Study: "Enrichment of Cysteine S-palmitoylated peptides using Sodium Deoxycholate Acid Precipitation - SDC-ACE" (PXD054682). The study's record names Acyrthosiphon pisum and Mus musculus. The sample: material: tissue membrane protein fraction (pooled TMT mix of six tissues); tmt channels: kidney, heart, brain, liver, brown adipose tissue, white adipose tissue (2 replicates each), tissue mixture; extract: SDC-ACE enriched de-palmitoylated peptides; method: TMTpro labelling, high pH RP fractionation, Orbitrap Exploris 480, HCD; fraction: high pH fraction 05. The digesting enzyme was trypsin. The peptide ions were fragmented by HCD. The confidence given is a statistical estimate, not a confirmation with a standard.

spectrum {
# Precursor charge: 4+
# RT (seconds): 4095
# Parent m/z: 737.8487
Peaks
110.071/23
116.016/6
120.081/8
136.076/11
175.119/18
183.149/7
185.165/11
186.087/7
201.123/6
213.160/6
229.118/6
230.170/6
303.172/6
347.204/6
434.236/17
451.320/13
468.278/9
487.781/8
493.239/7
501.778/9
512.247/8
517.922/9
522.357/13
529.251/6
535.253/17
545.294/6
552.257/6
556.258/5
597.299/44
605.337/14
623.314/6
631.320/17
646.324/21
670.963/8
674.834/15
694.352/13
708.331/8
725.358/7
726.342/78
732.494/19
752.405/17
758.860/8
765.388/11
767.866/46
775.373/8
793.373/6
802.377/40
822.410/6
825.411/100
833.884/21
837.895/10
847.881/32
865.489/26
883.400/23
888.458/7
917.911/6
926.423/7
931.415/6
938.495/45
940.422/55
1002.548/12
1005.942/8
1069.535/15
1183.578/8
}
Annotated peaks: 175.119 [y1] | 347.204 [y3] | 434.236 [y4] | 597.299 [y5] | 726.342 [y6] | 825.411 [y7] | 938.495 [y8] | 1069.535 [y9] | 1183.578 [y10] | 468.278 [b1] | 605.337 [b2] | 303.172 [b2++] | 752.405 [b3] | 865.489 [b4] | 1002.548 [b5] | 501.778 [b5++] | 545.294 [b6++] | 646.324 [b8++] | 674.834 [b9++] | 493.239 [b10+++] | 767.866 [b11++] | 512.247 [b11+++] | 847.881 [b12++] | 883.400 [b13++] | 940.422 [b14++] | 1005.942 [b15++] | 670.963 [b15+++] | 708.331 [y6-H2O] | 758.860 [b11-H2O++] | 931.415 [b14-H2O++] | 185.165 [internal LV-CO] | 186.087 [internal AN] | 201.123 [internal VE-CO] | 213.160 [internal LV] | 229.118 [internal VE] | 110.071 [immonium H] | 120.081 [immonium F] | 136.076 [immonium Y]
ID: (+304.21)-YHFLHSSDGEGC(+57.02)ANMLVEYSTAR
Confidence in the match: secure, 99%
Formula: C121[13C]7H191N33[15N]2O41S2
Theoretical neutral mass: 2947.3554 Da
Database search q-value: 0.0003
Protein: Golgi to ER traffic protein 4 homolog (Get4, Q9D1H7)
Taxon: Mus musculus
Precursor neutral mass: 2947.366 Da